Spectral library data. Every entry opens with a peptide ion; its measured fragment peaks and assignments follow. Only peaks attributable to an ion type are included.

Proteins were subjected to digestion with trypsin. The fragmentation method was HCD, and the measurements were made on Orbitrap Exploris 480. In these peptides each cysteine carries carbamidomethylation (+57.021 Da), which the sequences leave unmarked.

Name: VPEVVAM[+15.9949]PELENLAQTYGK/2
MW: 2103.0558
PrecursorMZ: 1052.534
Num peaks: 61
129.1019 6 y1-H2O
136.0754 3 Y immonium
147.1127 2 y1
169.1329 5 a2
197.1281 7 b2
199.1073 2 PE-CO internal
199.1442 1 VV internal
204.1341 8 y2
219.0797 2 AM[+15.9949] internal
227.1023 14 PE internal
228.1340 3 NL internal
229.1180 2 EV internal
270.1805 3 VVA internal
298.1756 4 a3
299.1701 2 NLA internal
318.1479 5 VAM[+15.9949] internal
326.1704 50 b3
340.1881 1 PEL internal
367.1965 8 y3
397.2435 19 a4
417.2156 5 VVAM[+15.9949] internal
425.2386 53 b4
468.2440 10 y4
496.2749 12 PEVVA internal
496.3135 11 a5
524.3066 18 b5
567.3490 3 a6
578.2925 2 y5-H2O
583.2724 2 PELEN internal
595.3440 23 b6
596.2974 8 y5
643.3109 17 PEVVAM[+15.9949] internal
667.3403 13 y6
678.3818 4 b7-CH4SO
681.8486 4 y12²⁺
696.3550 2 PELENL internal
714.3850 4 a7
742.3773 24 b7
755.3695 2 y13²⁺
780.4238 4 y7
877.4413 2 y8-NH3
894.4634 6 y8
971.0023 4 y18-CH4SO²⁺
1002.9932 5 y18²⁺
1020.5354 19 parent-CH4SO²⁺
1023.5067 7 y9
1136.6021 7 y10
1265.6327 4 y11
1344.6747 3 y12-H2O
1345.6658 6 y12-NH3
1362.6874 100 y12
1445.7312 10 y13-CH4SO
1508.7654 2 b14
1509.7236 17 y13
1516.7583 17 y14-CH4SO
1563.7404 2 y14-NH3
1580.7587 27 y14
1615.8319 10 y15-CH4SO
1679.8231 13 y15
1778.8954 2 y16
1907.9468 2 y17
ID confidence: 99%

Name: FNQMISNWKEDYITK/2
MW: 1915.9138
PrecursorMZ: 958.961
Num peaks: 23
120.0805 49 F immonium
129.1020 70 y1-H2O
130.0862 25 y1-NH3
136.0758 22 Y immonium
147.1125 52 y1
248.1602 54 y2
262.1187 21 b2
361.2427 22 y3
374.1486 16 NQM internal
390.1774 64 b3
521.2142 23 b4
639.3345 20 y5
877.4109 19 b14-NH3²⁺
896.4663 18 y7
950.4563 29 parent-NH3²⁺
1082.5596 25 y8
1149.5452 18 b9
1196.5903 28 y9
1278.6129 16 b10
1283.6272 100 y10
1396.7086 44 y11
1527.7434 22 y12
1669.7894 19 b13
ID confidence: 99%

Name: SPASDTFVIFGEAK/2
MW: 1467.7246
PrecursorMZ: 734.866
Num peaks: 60
120.0807 22 F immonium
129.1020 20 y1-H2O
130.0861 9 y1-NH3
141.1019 22 PA-CO internal
147.1124 19 y1
157.0968 96 a2
159.0765 5 AS internal
169.0968 28 PA internal
185.0917 100 b2
187.0710 5 GE internal
200.1395 6 y2-H2O
205.0966 3 FG internal
218.1497 34 y2
228.1341 5 a3
238.1184 24 b3-H2O
247.1441 3 FV internal
249.1234 3 TF internal
256.1290 56 b3
304.1133 3 SDT internal
315.1664 4 a4
325.1502 12 b4-H2O
329.1822 4 y3-H2O
334.1401 5 FGE internal
343.1605 13 b4
346.1394 3 DTF-H2O internal
347.1931 5 y3
348.1909 6 TFV internal
364.1509 4 DTF internal
371.1553 20 PASD internal
404.2133 39 y4
405.1762 7 FGEA internal
440.1771 10 b5-H2O
451.1826 4 SDTF internal
458.1868 12 b5
463.2178 7 DTFV internal
472.2033 4 PASDT internal
533.2711 3 y5-H2O
541.2246 6 b6-H2O
551.2820 55 y5
559.2352 8 b6
619.2717 5 PASDTF internal
664.3663 46 y6
682.3467 10 y13-H2O²⁺
688.2952 5 b7-H2O
691.3533 19 y13²⁺
706.2996 6 b7
725.8647 4 parent-H2O²⁺
763.4343 34 y7
787.3576 4 b8-H2O
805.3706 6 b8
900.4393 3 b9-H2O
910.5029 30 y8
918.4513 7 b9
1011.5491 32 y9
1108.5612 3 y10-H2O
1126.5769 34 y10
1195.5970 7 y11-H2O
1213.6075 69 y11
1266.6323 6 y12-H2O
1284.6455 54 y12
ID confidence: 99%